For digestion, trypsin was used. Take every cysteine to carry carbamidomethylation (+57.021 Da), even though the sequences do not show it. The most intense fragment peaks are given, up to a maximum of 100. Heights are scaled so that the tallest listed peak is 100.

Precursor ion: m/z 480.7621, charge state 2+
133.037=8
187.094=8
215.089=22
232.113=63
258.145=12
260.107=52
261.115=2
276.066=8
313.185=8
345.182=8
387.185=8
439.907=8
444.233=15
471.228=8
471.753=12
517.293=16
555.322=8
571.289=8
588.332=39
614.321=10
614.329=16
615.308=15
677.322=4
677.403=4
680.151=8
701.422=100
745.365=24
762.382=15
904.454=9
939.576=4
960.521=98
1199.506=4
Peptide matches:
* CVIALQEK	likely, 80%
* other	long shot, 20%
Measured neutral mass: 959.510 Da
Fragment matches: 232.113 is a2 | 258.145 is y2-H2O | 260.107 is b2 | 261.115 is b2 iso1 | 313.185 is ALQ internal | 345.182 is a3 | 387.185 is y3-NH3 | 444.233 is b4 | 471.753 is p-H2O++ | 517.293 is y4 | 571.289 is y5-NH3 | 588.332 is y5 | 701.422 is y6 | 960.521 is p